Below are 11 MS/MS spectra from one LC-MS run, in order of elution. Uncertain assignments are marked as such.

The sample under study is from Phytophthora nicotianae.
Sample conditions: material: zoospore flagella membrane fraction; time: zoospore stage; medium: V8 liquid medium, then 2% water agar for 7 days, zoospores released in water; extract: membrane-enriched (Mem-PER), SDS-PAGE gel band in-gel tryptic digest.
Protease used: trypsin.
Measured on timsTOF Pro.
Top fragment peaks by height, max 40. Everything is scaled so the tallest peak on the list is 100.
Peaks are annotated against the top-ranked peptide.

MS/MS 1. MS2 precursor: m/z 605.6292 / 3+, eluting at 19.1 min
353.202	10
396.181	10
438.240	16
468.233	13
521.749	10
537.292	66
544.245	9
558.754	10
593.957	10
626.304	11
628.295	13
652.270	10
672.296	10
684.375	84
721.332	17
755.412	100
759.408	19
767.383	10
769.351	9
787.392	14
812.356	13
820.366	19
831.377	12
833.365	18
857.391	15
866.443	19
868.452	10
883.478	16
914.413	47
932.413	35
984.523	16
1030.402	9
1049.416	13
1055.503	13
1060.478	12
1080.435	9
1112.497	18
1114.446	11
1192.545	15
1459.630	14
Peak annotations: 438.240 = y4, 544.245 = b5, 684.375 = y6, 755.412 = y7, 831.377 = b8, 866.443 = y8-NH3, 883.478 = y8, 914.413 = b9-H2O, 932.413 = b9, 984.523 = y9, 1060.478 = b10
Match: YVGHSEGTTQAFVGFSK (probable, 90%)
Mods: none; Measured neutral mass: 1813.866 Da

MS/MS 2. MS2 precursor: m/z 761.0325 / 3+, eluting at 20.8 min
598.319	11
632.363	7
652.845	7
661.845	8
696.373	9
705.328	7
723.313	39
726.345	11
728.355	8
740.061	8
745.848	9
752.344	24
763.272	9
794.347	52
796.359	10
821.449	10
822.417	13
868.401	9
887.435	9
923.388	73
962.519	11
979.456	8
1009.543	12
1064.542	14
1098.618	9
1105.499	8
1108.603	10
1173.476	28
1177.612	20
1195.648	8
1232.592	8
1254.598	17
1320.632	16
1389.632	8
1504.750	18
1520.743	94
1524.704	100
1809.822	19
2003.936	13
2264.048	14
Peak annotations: 598.319 = b12 2+, 723.313 = y6, 794.347 = y7, 821.449 = b8, 887.435 = b17 2+, 923.388 = y8, 979.456 = b19-NH3 2+, 1009.543 = b10, 1108.603 = b11, 1173.476 = y10, 1177.612 = b12-H2O, 1195.648 = b12, 2003.936 = y18-H2O
Match: GTTPLHLTSTVSYEANTNSC[+57.0215]K (probable, 90%)
Mods: carbamidomethylation on C20; Measured neutral mass: 2280.076 Da

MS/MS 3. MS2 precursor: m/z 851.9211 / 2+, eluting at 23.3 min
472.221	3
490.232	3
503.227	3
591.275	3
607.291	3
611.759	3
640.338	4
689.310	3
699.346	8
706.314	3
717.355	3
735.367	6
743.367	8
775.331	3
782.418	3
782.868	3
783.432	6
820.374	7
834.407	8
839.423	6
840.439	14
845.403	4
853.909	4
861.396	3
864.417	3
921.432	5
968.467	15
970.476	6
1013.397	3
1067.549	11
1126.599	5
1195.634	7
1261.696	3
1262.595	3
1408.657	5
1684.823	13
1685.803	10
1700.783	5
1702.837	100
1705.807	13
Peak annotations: 490.232 = b5-H2O, 640.338 = y6, 699.346 = y15 2+, 717.355 = b8-H2O, 735.367 = b8, 782.418 = y8, 839.423 = y9, 864.417 = b9, 921.432 = b10, 968.467 = y10, 1067.549 = y11, 1702.837 = precursor
Match: AFSTTGAVEGAAYVSSGK (probable, 90%)
Mods: none; Measured neutral mass: 1701.828 Da

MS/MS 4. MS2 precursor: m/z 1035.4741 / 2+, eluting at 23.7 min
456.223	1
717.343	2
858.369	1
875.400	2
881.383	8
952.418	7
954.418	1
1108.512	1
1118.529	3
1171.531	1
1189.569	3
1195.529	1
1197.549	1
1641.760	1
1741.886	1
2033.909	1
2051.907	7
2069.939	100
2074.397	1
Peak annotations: 456.223 = b6, 717.343 = b8, 858.369 = b10-NH3, 875.400 = b10, 881.383 = y7, 952.418 = y8, 1108.512 = y10, 1118.529 = b13, 1189.569 = b14, 1195.529 = y11, 2069.939 = precursor
Match: AAGANANFSASGVAPNYTYSH (probable, 90%)
Mods: none; Measured neutral mass: 2068.934 Da

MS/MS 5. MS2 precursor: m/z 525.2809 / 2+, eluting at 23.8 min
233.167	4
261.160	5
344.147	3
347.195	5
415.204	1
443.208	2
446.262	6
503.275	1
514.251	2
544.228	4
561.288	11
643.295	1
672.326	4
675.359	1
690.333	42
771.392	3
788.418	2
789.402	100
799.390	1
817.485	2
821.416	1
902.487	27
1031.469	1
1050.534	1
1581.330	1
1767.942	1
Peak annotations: 233.167 = a2, 261.160 = b2, 344.147 = internal VED, 347.195 = y3, 446.262 = y4, 561.288 = y5, 672.326 = y6-H2O, 690.333 = y6, 771.392 = y7-H2O, 789.402 = y7, 902.487 = y8
Match: FLVEDVAQ[+0.9840]K (confident, 98%)
Mods: deamidation on Q8; Measured neutral mass: 1048.547 Da

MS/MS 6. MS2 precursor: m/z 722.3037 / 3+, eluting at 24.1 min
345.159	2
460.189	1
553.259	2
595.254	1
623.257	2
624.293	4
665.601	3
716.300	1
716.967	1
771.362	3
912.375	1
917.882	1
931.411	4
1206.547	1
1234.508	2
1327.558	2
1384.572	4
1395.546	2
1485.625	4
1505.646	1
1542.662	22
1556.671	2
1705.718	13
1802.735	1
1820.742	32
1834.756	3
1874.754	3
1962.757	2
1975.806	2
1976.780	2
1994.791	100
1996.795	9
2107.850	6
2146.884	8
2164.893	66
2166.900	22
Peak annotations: none
Match: no peptide assigned
Measured neutral mass: 2163.889 Da

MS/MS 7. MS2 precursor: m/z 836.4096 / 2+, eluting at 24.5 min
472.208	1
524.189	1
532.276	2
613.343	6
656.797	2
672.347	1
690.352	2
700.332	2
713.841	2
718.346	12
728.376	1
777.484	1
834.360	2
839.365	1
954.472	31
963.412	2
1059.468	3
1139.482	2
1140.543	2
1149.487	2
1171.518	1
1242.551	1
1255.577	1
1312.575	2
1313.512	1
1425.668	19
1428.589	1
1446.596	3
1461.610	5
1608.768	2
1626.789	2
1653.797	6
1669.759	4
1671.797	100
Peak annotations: 532.276 = b5, 613.343 = y6, 656.797 = y13 2+, 690.352 = a7, 700.332 = b7-H2O, 718.346 = b7, 728.376 = y7, 954.472 = y9, 1059.468 = b10, 1140.543 = y11, 1255.577 = y12, 1312.575 = y13, 1425.668 = y14
Match: FVLGDGEPEDPQAAAR (probable, 90%)
Mods: none; Measured neutral mass: 1670.805 Da

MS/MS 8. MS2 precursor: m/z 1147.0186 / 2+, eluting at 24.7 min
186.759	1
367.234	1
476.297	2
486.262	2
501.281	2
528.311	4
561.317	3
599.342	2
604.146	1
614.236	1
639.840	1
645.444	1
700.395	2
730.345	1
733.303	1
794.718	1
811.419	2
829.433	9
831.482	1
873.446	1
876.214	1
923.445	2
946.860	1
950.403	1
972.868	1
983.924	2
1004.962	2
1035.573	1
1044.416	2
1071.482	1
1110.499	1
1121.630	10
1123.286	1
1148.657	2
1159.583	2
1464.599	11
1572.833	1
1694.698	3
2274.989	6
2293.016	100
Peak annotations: 528.311 = b5, 599.342 = b6, 700.395 = b7, 811.419 = b8-H2O, 829.433 = b8, 950.403 = y8, 1464.599 = y13, 1694.698 = y15
Match: LVDLSATEPTDSNN[+0.9840]DDEVETK (unlikely, 25%)
Measured neutral mass: 2292.023 Da

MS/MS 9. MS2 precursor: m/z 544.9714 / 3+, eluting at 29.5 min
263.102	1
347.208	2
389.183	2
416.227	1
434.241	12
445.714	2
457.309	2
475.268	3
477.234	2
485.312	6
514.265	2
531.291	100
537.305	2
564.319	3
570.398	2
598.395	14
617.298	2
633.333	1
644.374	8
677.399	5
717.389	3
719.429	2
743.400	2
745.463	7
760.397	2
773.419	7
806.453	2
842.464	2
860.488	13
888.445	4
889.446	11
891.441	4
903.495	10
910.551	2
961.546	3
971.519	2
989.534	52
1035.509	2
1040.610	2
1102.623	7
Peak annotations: 263.102 = internal FD, 347.208 = y3, 416.227 = y4-H2O, 434.241 = y4, 485.312 = b5, 514.265 = y5-NH3, 531.291 = y5, 570.398 = a6, 598.395 = b6, 644.374 = y6, 745.463 = b7, 773.419 = y7, 860.488 = b8, 888.445 = y8, 961.546 = a9, 971.519 = b9-H2O, 989.534 = b9, 1035.509 = y9, 1102.623 = b10
Match: KTGVVLFDEIPSTAR (confident, 99%)
Mods: none; Measured neutral mass: 1631.892 Da

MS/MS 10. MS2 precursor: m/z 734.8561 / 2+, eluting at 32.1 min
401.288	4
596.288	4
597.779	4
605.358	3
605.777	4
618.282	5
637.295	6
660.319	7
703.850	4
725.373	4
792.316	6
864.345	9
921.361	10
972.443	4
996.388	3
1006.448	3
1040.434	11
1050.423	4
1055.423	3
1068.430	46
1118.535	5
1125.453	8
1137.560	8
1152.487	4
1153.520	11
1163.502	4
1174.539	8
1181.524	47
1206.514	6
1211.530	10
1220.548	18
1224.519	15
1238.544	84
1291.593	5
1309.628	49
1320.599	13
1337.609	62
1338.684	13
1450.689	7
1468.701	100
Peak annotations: 605.358 = y6, 864.345 = b8, 921.361 = b9, 1040.434 = a10, 1050.423 = b10-H2O, 1068.430 = b10, 1118.535 = y11-H2O, 1153.520 = a11, 1163.502 = b11-H2O, 1174.539 = b12-CH4SO, 1181.524 = b11, 1220.548 = b12-H2O, 1238.544 = b12, 1320.599 = b13-NH3, 1337.609 = b13, 1468.701 = precursor
Match: GKM[+15.9949]GTDEEGFIGVL (probable, 90%)
Mods: oxidation on M3; Measured neutral mass: 1467.698 Da

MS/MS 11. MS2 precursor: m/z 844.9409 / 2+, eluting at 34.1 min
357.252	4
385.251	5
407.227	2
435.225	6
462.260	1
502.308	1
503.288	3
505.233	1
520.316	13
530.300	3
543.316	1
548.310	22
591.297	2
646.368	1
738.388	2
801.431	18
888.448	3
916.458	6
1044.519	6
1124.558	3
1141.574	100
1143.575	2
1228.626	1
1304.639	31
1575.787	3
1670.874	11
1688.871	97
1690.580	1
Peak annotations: 357.252 = a4, 385.251 = b4, 435.225 = internal TGLY, 520.316 = a5, 530.300 = b5-H2O, 548.310 = b5, 591.297 = y4, 801.431 = y6, 888.448 = b8, 916.458 = y7, 1044.519 = y8, 1124.558 = y9-NH3, 1141.574 = y9, 1304.639 = y10, 1575.787 = y13, 1688.871 = precursor
Match: LTGLYPQDPLEC[+71.0371]LR (likely, 70%)
Measured neutral mass: 1687.867 Da